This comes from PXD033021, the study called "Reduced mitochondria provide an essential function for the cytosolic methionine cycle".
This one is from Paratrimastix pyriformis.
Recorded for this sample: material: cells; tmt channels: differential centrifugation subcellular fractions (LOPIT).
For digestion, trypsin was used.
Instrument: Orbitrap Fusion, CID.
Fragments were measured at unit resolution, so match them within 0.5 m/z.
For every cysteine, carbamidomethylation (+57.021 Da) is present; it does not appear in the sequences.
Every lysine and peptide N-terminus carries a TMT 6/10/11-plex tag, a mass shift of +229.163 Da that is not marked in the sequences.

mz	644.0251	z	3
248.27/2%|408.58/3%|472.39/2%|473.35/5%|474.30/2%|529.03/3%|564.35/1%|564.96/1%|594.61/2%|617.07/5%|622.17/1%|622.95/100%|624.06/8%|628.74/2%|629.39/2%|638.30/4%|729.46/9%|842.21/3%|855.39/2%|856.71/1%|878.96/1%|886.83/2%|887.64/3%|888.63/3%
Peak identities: 622.95 y10 2+, 408.58 b3 2+, 472.39 b4 2+, 628.74 b7 2+, 638.30 prec-H2O 3+
Sequence: KVEQLAEQM(ox)HSR, good, 95%
Error: +1.4 ppm
Matched intensity: 67%
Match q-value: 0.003
Source protein: RNA helicase (PAPYR_2619, A0ABQ8UPS0)
Protein positions: 286-297
Order not fixed by the main ion series: K1-V2, L5-E7, Q8-R12